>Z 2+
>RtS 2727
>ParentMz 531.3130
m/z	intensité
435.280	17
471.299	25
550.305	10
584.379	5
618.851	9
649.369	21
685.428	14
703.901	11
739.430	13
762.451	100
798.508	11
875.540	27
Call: WILVDFLR - 0.99
Formula: C53H80N12O11; Calculated mass: 1060.6070 Da; Observed mass: 1060.611 Da
Assignments: 762.451 -> y6, 875.540 -> y7, 649.369 -> y5, 435.280 -> y3, 550.305 -> y4

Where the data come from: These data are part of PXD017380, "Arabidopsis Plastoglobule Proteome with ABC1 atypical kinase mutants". This one is from Arabidopsis thaliana. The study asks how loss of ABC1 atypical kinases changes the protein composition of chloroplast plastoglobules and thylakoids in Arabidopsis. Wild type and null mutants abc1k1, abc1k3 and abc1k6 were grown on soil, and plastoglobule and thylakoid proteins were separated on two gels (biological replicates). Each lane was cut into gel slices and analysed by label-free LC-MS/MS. Sample details: strain: Col-0; time: 2.5 weeks growth; medium: soil, 16 hour photoperiod. Digestion of the proteins employed trypsin. MS used: Q Exactive.